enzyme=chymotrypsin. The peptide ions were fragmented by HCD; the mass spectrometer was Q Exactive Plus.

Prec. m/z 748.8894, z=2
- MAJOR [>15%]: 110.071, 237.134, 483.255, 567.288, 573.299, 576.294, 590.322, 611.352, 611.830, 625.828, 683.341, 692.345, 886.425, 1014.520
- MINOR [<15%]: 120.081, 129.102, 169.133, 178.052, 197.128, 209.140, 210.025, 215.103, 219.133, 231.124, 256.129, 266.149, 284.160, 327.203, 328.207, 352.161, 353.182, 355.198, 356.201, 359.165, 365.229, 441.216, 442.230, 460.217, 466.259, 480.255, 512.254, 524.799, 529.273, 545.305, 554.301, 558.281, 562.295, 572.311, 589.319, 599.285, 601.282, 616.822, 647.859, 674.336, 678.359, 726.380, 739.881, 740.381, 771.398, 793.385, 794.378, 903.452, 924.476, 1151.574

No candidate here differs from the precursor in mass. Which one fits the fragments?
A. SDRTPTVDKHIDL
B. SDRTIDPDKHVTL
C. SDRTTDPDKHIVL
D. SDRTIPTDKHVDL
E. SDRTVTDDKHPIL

D. b and y ions matched to peaks: 6 for A, 6 for B, 4 for C, 15 for D and 4 for E.

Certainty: high, 99%
Fragment ions: 110.071 = immonium H; 209.140 = internal HV-CO; 215.103 = internal VD; 237.134 = internal HV; 352.161 = internal HVD; 359.165 = b3; 365.229 = internal KHV; 442.230 = internal PTDK; 460.217 = b4; 480.255 = internal DKHV; 483.255 = y4; 545.305 = a5; 567.288 = b10-H2O 2+; 573.299 = b5; 576.294 = b10 2+; 611.352 = y5; 616.822 = b11-H2O 2+; 625.828 = b11 2+; 647.859 = y11 2+; 674.336 = b12-H2O 2+; 678.359 = internal PTDKHV; 683.341 = b12 2+; 726.380 = y6; 739.881 = precursor-H2O 2+; 740.381 = precursor-NH3 2+; 771.398 = b7; 886.425 = b8; 924.476 = y8; 1014.520 = b9; 1151.574 = b10